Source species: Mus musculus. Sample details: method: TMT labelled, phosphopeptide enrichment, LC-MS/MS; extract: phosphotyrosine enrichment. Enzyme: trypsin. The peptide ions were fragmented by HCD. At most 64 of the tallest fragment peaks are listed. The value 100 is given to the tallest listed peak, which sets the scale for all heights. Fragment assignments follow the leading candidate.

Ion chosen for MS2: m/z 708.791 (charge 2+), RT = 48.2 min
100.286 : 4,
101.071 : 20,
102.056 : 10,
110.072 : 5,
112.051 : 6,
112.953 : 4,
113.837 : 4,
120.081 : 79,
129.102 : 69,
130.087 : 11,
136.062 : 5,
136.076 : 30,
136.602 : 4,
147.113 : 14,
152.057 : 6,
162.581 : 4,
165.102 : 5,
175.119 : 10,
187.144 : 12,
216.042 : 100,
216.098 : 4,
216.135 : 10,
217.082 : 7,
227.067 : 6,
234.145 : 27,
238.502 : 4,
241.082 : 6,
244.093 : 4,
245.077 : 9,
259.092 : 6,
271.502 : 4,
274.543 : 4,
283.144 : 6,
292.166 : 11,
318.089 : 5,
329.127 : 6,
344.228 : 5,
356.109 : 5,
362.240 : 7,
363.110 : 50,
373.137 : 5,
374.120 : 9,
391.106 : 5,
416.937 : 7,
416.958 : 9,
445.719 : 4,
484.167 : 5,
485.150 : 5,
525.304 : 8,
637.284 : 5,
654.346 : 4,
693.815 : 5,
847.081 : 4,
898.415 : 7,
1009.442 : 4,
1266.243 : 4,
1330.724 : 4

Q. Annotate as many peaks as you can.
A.
147.113,y1
234.145,y2
362.240,y3
525.304,y4
654.346,y5
898.415,y7
391.106,b2
129.102,y1-H2O
130.087,y1-NH3
216.135,y2-H2O
344.228,y3-H2O
1009.442,y8-NH3
216.042,a1
363.110,a2
216.098,int QD-CO
217.082,int DE-CO
227.067,int DE-H2O
241.082,int EE-H2O
244.093,int QD
245.077,int DE
259.092,int EE
292.166,int YK
356.109,int DEE-H2O
373.137,int QDE
374.120,int DEE
101.071,imm Q
102.056,imm E
120.081,imm F
136.076,imm Y

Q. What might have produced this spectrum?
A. Y[Phospho]FQDEEYKSK, probability 98%

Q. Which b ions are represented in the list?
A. b2.

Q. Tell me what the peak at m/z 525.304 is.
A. What appears at m/z 525.304 is y4, namely the last 4 residues (YKSK), charge 1+.

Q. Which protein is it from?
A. Synaptic vesicle glycoprotein 2B (Sv2b, Q8BG39), residues 417 to 426.

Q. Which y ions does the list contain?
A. y1, y2, y3, y4, y5 and y7.